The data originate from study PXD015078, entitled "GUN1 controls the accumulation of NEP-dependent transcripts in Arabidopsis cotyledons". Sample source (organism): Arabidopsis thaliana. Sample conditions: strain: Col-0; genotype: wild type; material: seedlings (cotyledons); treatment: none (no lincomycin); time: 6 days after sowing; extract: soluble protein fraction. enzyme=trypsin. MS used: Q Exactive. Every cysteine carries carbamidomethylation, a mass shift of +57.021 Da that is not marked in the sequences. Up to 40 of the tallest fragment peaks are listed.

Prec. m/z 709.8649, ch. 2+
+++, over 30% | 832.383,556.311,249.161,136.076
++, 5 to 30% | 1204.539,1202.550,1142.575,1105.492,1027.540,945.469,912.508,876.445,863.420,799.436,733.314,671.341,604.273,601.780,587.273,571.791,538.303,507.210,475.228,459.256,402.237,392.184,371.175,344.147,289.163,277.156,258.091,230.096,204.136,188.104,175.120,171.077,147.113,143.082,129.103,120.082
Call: YIDDLKDPGPTGK
Reliability: very strong
Modifications: none
Elemental formula: C63H99N15O22
Calculated mass: 1417.7089 Da
Mass error: +4.5 ppm
Intensity explained: 56%
Backbone bonds with an ion: 10 of 12
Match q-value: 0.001
Neutral mass: 1417.715 Da
Order not shown by the fragments: Y1-I2, P10-T11
Fragment ions:
556.311	y6
249.161	a2
136.076	imm Y
1142.575	y11
863.420	b7
129.103	y1-18
507.210	b4
799.436	y8
671.341	y7
277.156	b2
204.136	y2
538.303	y6-18
402.237	y4
571.791	y11(2+)
344.147	int IDD
459.256	y5
147.113	y1
392.184	b3
1027.540	y10